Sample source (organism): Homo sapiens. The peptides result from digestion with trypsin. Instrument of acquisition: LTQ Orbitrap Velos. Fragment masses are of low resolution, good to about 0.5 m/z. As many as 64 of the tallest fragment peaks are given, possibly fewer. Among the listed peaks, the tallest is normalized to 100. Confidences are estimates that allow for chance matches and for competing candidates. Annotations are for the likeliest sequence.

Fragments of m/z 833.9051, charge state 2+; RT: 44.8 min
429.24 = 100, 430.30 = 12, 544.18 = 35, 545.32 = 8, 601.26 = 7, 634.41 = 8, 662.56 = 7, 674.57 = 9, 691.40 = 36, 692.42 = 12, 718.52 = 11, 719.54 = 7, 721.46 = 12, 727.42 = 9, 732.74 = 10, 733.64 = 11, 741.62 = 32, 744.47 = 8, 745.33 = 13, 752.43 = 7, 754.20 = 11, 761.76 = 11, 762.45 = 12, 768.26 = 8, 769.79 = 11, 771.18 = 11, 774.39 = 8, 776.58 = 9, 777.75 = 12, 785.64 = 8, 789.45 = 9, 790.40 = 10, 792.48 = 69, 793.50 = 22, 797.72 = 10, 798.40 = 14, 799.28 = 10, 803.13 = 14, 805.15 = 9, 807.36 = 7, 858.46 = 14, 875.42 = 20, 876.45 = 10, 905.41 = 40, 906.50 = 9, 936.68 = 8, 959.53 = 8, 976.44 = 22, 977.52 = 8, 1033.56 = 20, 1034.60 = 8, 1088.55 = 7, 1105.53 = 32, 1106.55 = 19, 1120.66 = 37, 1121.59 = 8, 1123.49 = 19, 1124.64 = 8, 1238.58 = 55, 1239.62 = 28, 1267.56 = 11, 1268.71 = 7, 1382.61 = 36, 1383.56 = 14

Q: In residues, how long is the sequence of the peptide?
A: Residue count: 15.

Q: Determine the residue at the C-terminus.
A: Lysine, written K.

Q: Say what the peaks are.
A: y4 (429.24), y4 iso1 (430.30), y5 (544.18), y5 iso1 (545.32), y6 (691.40), y6 iso1 (692.42), y13^2+ (741.62), b7-H2O (744.47), b7-NH3 (745.33), b7 (762.45), y7-H2O (774.39), y7 (792.48), y7 iso1 (793.50), b8-NH3 (858.46), b8 (875.42), b8 iso1 (876.45), y8 (905.41), y8 iso1 (906.50), b9-NH3 (959.53), b9 (976.44), b9 iso1 (977.52), y9 (1033.56), y9 iso1 (1034.60), b10-H2O (1105.53), y10 (1120.66), y10 iso1 (1121.59), b10 (1123.49), b10 iso1 (1124.64), b11 (1238.58), b11 iso1 (1239.62), y11 (1267.56), y11 iso1 (1268.71), y12 (1382.61), y12 iso1 (1383.56)

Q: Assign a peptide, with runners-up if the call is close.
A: NAVDFSQLTFDPGQK
Chance of being right: 0.99

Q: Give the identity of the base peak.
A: At m/z 429.24: y4, corresponding to the last 4 residues (PGQK), charge 1+.